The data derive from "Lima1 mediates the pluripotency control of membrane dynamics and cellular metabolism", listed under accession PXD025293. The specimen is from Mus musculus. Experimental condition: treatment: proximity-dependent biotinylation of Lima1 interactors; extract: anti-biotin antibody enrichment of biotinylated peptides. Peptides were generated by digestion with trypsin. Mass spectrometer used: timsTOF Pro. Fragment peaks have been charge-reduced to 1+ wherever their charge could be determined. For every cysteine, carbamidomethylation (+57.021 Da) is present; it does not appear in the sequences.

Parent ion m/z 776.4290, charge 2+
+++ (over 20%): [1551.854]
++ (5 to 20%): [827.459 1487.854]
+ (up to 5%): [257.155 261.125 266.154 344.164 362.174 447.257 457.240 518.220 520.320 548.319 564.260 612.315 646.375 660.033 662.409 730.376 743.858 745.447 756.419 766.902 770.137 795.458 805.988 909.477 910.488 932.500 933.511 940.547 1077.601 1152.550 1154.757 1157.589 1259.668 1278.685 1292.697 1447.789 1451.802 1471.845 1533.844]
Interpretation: M[+15.9949]ITIHLPSPVTAQK - 0.99
Formula: C69H118N18O20S
Error: -3.6 ppm
Explained intensity: 73%
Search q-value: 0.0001
Organism: Mus musculus
Measured neutral mass: 1550.843 Da
Stretches of unproven order: M1-I2, P7-S8, P9-V10, T11-K14
Explained peaks: b2 = 261.125, b3-H2O = 344.164, b3 = 362.174, y4 = 447.257, b4-H2O = 457.240, b5-CH4SO = 548.319, b5 = 612.315, y12++ = 646.375, y8 = 827.459, b8 = 909.477, y9 = 940.547, y10 = 1077.601, b12-H2O = 1259.668, parent = 1551.854